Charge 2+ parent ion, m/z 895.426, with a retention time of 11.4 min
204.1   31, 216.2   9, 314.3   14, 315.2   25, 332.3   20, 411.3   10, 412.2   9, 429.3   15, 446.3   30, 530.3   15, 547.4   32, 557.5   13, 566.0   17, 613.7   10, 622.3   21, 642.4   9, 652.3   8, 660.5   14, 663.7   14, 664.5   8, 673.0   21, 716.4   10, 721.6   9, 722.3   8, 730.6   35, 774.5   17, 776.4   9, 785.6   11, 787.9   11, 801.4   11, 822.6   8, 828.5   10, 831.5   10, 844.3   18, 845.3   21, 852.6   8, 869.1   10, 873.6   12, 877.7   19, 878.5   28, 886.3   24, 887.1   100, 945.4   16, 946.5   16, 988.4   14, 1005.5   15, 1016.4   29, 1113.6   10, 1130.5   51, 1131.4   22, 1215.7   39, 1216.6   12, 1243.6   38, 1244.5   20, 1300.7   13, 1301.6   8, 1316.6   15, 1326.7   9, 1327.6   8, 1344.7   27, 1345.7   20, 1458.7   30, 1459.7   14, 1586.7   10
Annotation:
- 204.1: y2
- 332.3: y3
- 547.4: y5
- 660.5: y6
- 774.5: y7
- 946.5: y9
- 1459.7: y13
- 730.6: y13^2
- 787.9: y14^2
- 216.2: b2
- 716.4: b6
- 844.3: b7
- 945.4: b8
- 1016.4: b9
- 1130.5: b10
- 566.0: b10^2
- 1243.6: b11
- 622.3: b11^2
- 1458.7: b13
- 1586.7: b14
- 822.6: b15^2
- 315.2: y3-NH3
- 530.3: y5-NH3
- 642.4: y6-H2O
- 1113.6: b10-NH3
- 1316.6: a12
- 314.3: y3-H2O or b3-NH3
- 429.3: y4-NH3 or b4-NH3
- 446.3: y4 or b4
- 673.0: y12^2 or b12^2
- 1326.7: y12-H2O or b12-H2O
- 1344.7: y12 or b12
- 886.3: precursor-H2O^2
- 1131.4: b10 isotope
- 1244.5: b11 isotope
Proposed peptide: TNDDRNQTANLTNQGK - confident
Elemental formula: C69H116N26O30
Bonds covered: 11 of 15
Protein: Solute carrier organic anion transporter family member 1B3 (SLCO1B3, Q9NPD5)
Location: 301-316
Taxon: Homo sapiens
Measured neutral mass: 1788.837 Da
Residues the ladder does not order: T1-N2, D4-N6, T12-N13

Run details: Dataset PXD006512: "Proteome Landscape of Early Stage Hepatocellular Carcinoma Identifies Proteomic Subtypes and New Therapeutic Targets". This one is from Homo sapiens. Protease: trypsin. These are HCD spectra acquired on Orbitrap Fusion. Expect fragment mass errors of up to 0.5 m/z.